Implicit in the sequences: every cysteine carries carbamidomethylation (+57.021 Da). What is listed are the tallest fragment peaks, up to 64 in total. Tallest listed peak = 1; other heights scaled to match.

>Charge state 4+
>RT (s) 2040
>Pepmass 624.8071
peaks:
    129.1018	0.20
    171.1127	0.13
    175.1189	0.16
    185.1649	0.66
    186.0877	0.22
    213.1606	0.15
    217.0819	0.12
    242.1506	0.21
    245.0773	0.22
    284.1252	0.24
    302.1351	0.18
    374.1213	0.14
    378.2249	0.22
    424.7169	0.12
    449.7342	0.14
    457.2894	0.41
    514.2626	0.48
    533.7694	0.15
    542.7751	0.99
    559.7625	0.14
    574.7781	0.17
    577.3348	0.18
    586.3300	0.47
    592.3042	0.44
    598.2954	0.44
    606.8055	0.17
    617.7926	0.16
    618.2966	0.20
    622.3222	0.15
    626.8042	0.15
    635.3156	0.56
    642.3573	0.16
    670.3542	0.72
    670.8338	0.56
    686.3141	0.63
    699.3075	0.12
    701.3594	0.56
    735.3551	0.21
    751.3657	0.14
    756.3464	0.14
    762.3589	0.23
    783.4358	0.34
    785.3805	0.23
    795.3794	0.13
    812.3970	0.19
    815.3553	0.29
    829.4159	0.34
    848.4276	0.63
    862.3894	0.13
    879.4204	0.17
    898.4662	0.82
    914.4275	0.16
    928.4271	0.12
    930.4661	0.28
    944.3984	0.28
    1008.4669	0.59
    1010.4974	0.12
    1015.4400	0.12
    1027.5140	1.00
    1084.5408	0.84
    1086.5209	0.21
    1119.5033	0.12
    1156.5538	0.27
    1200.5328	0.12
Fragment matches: y1-H2O = 129.10; a2 = 185.16; internal GQ = 186.09; b2 = 213.16; internal DE-CO = 217.08; internal DE = 245.08; internal EGP = 284.13; internal DEE = 374.12; b8++ = 449.73; y4 = 457.29; b9++ = 514.26; y10-H2O++ = 533.77; y10++ = 542.78; y5 = 586.33; y11-NH3++ = 598.30; y11++ = 606.81; y12-NH3++ = 626.80; y12++ = 635.32; a6 = 642.36; b6 = 670.35; y13++ = 670.83; y6 = 701.36; b14++ = 735.36; b7 = 783.44; y7-NH3 = 812.40; y7 = 829.42; b8 = 898.47; y8 = 930.47; b9 = 1027.51; y10 = 1084.54; b10 = 1156.55
Top candidate: LVGRDEIDEEAGQGPTQDEGPRK, 99%
Chemical formula: C102H166N32O41; Explained intensity: 63%; Backbone bonds with an ion: 15 of 22; Protein: C3H1-type domain-containing protein (TGME49_306400, S8G6X4); Residues: 271-293; Precursor neutral mass: 2495.199 Da; Residues whose order the peaks leave open: L1-V2, G3-E6, G20-K23

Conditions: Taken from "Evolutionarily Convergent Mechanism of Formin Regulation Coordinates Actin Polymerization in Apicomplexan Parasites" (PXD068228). Sample species: Toxoplasma gondii ME49. Digestion was done with trypsin. Instrument for these spectra: Orbitrap Eclipse.